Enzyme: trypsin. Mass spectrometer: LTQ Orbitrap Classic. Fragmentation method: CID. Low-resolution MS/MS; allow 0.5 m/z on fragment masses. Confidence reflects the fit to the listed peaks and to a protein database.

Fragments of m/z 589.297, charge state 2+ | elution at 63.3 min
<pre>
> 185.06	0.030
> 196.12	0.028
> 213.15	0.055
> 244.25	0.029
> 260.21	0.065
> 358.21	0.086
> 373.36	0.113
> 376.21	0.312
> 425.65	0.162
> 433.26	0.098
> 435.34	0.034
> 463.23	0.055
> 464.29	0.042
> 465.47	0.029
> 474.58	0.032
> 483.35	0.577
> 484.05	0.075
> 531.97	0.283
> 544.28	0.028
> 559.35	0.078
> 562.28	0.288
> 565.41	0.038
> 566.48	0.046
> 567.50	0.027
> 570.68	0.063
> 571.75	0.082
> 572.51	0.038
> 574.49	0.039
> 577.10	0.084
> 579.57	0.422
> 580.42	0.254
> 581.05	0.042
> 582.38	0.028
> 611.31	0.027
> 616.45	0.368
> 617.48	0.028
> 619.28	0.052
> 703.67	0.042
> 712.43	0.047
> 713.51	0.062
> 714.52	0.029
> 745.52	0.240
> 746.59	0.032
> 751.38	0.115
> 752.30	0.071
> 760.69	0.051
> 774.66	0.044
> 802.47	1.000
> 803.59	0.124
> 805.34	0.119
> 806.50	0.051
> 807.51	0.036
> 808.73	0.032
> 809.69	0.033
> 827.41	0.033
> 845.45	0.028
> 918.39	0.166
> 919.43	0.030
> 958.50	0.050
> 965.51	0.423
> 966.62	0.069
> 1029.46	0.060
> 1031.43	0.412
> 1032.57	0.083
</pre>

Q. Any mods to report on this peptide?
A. No, none.

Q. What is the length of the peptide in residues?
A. 10 residues.

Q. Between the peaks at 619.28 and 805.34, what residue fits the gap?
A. The match is tryptophan (W): gap 186.06, residue mass 186.08.

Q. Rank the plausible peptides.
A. DPYGEGWLIK
Match confidence: 99%
Alternative assignments: none

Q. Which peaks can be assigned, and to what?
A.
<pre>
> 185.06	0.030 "a2+"
> 196.12	0.028 "n/a"
> 213.15	0.055 "b2+"
> 244.25	0.029 "n/a"
> 260.21	0.065 "y2+"
> 358.21	0.086 "b3-H2O+"
> 373.36	0.113 "y3+"
> 376.21	0.312 "b3+"
> 425.65	0.162 "n/a"
> 433.26	0.098 "b4+"
> 435.34	0.034 "n/a"
> 463.23	0.055 "n/a"
> 464.29	0.042 "n/a"
> 465.47	0.029 "n/a"
> 474.58	0.032 "n/a"
> 483.35	0.577 "y8++"
> 484.05	0.075 "n/a"
> 531.97	0.283 "y9++"
> 544.28	0.028 "b5-H2O+"
> 559.35	0.078 "y4+"
> 562.28	0.288 "b5+"
> 565.41	0.038 "n/a"
> 566.48	0.046 "n/a"
> 567.50	0.027 "n/a"
> 570.68	0.063 "n/a"
> 571.75	0.082 "n/a"
> 572.51	0.038 "n/a"
> 574.49	0.039 "n/a"
> 577.10	0.084 "n/a"
> 579.57	0.422 "n/a"
> 580.42	0.254 "n/a"
> 581.05	0.042 "n/a"
> 582.38	0.028 "n/a"
> 611.31	0.027 "n/a"
> 616.45	0.368 "y5+"
> 617.48	0.028 "y5+ M+1"
> 619.28	0.052 "b6+"
> 703.67	0.042 "n/a"
> 712.43	0.047 "n/a"
> 713.51	0.062 "n/a"
> 714.52	0.029 "n/a"
> 745.52	0.240 "y6+"
> 746.59	0.032 "y6+ M+1"
> 751.38	0.115 "n/a"
> 752.30	0.071 "n/a"
> 760.69	0.051 "n/a"
> 774.66	0.044 "n/a"
> 802.47	1.000 "y7+"
> 803.59	0.124 "y7+ M+1"
> 805.34	0.119 "b7+"
> 806.50	0.051 "b7+ M+1"
> 807.51	0.036 "n/a"
> 808.73	0.032 "n/a"
> 809.69	0.033 "n/a"
> 827.41	0.033 "n/a"
> 845.45	0.028 "n/a"
> 918.39	0.166 "b8+"
> 919.43	0.030 "b8+ M+1"
> 958.50	0.050 "n/a"
> 965.51	0.423 "y8+"
> 966.62	0.069 "y8+ M+1"
> 1029.46	0.060 "n/a"
> 1031.43	0.412 "b9+"
> 1032.57	0.083 "b9+ M+1"
</pre>

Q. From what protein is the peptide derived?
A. Glycine cleavage system H protein (gcvH, Q8A4S8), residues 93 to 102.